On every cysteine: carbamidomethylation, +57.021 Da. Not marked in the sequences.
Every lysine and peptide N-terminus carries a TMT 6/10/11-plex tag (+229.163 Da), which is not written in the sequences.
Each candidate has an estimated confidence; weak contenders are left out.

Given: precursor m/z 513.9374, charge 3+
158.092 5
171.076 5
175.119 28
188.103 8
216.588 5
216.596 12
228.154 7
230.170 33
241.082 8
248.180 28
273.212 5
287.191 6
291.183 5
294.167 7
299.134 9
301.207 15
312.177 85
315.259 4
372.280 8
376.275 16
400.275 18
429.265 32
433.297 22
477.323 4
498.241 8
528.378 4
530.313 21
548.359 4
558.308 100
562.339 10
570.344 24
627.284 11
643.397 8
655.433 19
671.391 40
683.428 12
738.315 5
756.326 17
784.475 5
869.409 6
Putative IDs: {"AQQ[Deamidated]LIEEADHR": "98%"}
Formula: C62[13C]4H107N18[15N]O23
Error: +0.8 ppm
Explained intensity: 64%
Cleavages seen: 9 of 10
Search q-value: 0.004
Observed mass: 1538.790 Da
Order taken from the database: A8-D9
Fragment assignments: [(558.31, "b3"), (312.18, "y2"), (671.39, "b4"), (230.17, "tag ion"), (429.27, "b2"), (175.12, "y1"), (530.31, "a3"), (756.33, "y6"), (301.21, "b1"), (627.28, "y5"), (643.40, "a4"), (498.24, "y4"), (294.17, "y2-18"), (869.41, "y7"), (738.32, "y6-18"), (784.48, "b5"), (273.21, "a1"), (158.09, "y1-17")]

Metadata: Sample species: Haliotis discus hannai. Sample conditions: run type: fraction series; material: cerebral ganglion; time of day: 00:00 (group D) and 12:00 (group L) mixed in TMT set. The digest was prepared with trypsin. Instrument: LTQ FT, HCD.